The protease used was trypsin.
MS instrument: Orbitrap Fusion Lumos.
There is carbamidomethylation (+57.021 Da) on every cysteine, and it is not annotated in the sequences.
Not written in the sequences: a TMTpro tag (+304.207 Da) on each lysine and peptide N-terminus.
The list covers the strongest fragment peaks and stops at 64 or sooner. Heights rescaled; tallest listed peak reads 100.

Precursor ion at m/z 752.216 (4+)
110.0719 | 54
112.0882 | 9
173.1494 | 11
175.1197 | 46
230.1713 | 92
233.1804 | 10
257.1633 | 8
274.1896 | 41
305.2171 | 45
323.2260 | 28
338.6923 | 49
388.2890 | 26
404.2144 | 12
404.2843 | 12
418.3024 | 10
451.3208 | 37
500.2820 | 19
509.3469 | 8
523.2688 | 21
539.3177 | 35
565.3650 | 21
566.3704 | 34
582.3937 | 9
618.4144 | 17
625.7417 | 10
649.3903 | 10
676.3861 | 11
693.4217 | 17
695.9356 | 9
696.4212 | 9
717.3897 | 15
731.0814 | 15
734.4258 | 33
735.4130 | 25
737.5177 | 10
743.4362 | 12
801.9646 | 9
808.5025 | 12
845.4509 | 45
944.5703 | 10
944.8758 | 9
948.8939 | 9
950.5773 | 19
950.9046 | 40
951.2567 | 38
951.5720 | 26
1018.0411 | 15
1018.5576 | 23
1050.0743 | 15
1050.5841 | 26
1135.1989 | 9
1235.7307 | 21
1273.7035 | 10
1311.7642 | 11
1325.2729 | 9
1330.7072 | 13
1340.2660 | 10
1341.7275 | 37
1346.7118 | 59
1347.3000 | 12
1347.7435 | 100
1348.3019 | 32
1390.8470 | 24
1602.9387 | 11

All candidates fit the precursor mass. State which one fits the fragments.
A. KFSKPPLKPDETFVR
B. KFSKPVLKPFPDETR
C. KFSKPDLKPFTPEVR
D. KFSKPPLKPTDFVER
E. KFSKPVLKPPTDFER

Final answer: C, KFSKPDLKPFTPEVR. Totals of matched b and y ions: 6 for A, 5 for B, 11 for C, 5 for D and 5 for E.

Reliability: confident, 99%
Peak labels: 112.0882 immonium R-NH3, 175.1197 y1, 257.1633 y2-NH3, 274.1896 y2, 305.2171 intact tag, 500.2820 y4, 695.9356 y9 2+, 737.5177 b1, 801.9646 y11 2+, 808.5025 b6 2+, 845.4509 y7, 944.5703 b14 3+, 1390.8470 y9, 1602.9387 y11